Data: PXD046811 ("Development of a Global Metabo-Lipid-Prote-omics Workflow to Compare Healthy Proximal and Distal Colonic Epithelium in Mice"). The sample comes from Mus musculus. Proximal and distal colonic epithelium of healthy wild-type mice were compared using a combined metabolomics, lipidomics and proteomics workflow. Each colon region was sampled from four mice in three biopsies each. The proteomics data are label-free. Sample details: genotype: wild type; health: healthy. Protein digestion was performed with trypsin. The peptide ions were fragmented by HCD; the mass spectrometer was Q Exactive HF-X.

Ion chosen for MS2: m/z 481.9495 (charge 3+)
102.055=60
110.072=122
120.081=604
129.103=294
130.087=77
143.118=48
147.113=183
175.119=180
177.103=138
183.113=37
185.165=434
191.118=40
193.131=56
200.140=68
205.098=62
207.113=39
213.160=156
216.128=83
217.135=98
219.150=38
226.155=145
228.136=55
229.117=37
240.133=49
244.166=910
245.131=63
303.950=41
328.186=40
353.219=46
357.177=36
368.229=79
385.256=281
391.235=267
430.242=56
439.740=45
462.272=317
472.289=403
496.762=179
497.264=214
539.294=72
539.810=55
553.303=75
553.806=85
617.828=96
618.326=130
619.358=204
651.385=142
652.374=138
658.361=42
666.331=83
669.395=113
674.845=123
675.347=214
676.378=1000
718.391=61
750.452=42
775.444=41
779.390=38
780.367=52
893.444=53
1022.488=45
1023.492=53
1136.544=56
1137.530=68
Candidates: {"QKLIDAVGFSPLR": 0.99}
Mods: none | Formula: C66H110N18O18 | Error: +1.5 ppm | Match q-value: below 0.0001 | Taxon: Mus musculus | Measured neutral mass: 1442.827 Da | Order not shown by the fragments: Q1-A6, P11-L12
Annotation:
102.055=60 = unknown
110.072=122 = unknown
120.081=604 = imm(F)
129.103=294 = unknown
130.087=77 = unknown
143.118=48 = unknown
147.113=183 = unknown
175.119=180 = y1
177.103=138 = unknown
183.113=37 = unknown
185.165=434 = unknown
191.118=40 = unknown
193.131=56 = y3++
200.140=68 = unknown
205.098=62 = unknown
207.113=39 = unknown
213.160=156 = unknown
216.128=83 = unknown
217.135=98 = unknown
219.150=38 = unknown
226.155=145 = unknown
228.136=55 = y4-NH3++
229.117=37 = unknown
240.133=49 = b2-NH3
244.166=910 = unknown
245.131=63 = unknown
303.950=41 = unknown
328.186=40 = unknown
353.219=46 = b3-NH3
357.177=36 = unknown
368.229=79 = y3-NH3
385.256=281 = y3
391.235=267 = unknown
430.242=56 = unknown
439.740=45 = unknown
462.272=317 = unknown
472.289=403 = y4
496.762=179 = unknown
497.264=214 = unknown
539.294=72 = unknown
539.810=55 = unknown
553.303=75 = unknown
553.806=85 = unknown
617.828=96 = unknown
618.326=130 = unknown
619.358=204 = y5
651.385=142 = b6-H2O
652.374=138 = b6-NH3
658.361=42 = unknown
666.331=83 = unknown
669.395=113 = b6
674.845=123 = unknown
675.347=214 = unknown
676.378=1000 = y6
718.391=61 = unknown
750.452=42 = b7-H2O
775.444=41 = y7
779.390=38 = unknown
780.367=52 = unknown
893.444=53 = unknown
1022.488=45 = unknown
1023.492=53 = unknown
1136.544=56 = unknown
1137.530=68 = unknown